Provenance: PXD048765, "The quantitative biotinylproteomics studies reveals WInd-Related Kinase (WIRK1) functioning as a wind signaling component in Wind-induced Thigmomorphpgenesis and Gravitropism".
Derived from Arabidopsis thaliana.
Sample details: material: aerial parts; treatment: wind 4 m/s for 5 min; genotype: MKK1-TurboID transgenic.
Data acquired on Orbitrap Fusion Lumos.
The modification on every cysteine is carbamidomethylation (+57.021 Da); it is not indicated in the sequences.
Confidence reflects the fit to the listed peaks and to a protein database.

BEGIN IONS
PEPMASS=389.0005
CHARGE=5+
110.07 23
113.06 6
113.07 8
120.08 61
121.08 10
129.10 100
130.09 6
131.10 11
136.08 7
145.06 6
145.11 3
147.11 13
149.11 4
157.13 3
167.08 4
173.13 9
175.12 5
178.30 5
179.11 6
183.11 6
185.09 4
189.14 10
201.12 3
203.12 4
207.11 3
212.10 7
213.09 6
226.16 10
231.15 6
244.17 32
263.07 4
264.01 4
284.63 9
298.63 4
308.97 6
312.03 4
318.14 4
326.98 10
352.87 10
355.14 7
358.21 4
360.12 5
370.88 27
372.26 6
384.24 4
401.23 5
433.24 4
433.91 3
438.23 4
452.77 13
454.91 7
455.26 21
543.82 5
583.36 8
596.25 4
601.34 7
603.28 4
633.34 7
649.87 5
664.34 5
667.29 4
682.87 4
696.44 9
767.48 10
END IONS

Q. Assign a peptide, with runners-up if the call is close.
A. DGMKFPDM[Oxidation]VHALKPNPK
ID confidence: 85%
Could also be: DGM[Oxidation]KFPDMVHALKPNPK (prob. 10%)
The doubt is over which residue is modified.

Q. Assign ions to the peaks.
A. 147.11 (y_1) | 244.17 (y_2) | 358.21 (y_3) | 455.26 (y_4) | 583.36 (y_5) | 696.44 (y_6) | 767.48 (y_7) | 384.24 (y_7^2) | 452.77 (y_8^2) | 633.34 (y_11^2) | 454.91 (y_12^3) | 129.10 (y_1-H2O) | 130.09 (y_1-NH3) | 226.16 (y_2-H2O) | 438.23 (y_4-NH3) | 601.34 (y_11-CH4SO^2) | 145.06 (a_2) | 360.12 (internal PDM[Oxidation]) | 596.25 (internal PDM[Oxidation]VH) | 667.29 (internal PDM[Oxidation]VHA) | 110.07 (imm(H)) | 120.08 (imm(F))

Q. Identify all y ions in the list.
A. y1, y2, y3, y4, y5, y6, y7, y8, y11 and y12.

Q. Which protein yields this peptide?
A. Catalase-2 (CAT2, P25819), residues 147 to 163; it is shared, with other genes numbering 1.

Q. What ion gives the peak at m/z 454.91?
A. The identity of the m/z 454.91 peak is y_12^3: the last 12 residues (PDMVHALKPNPK), charge 3+.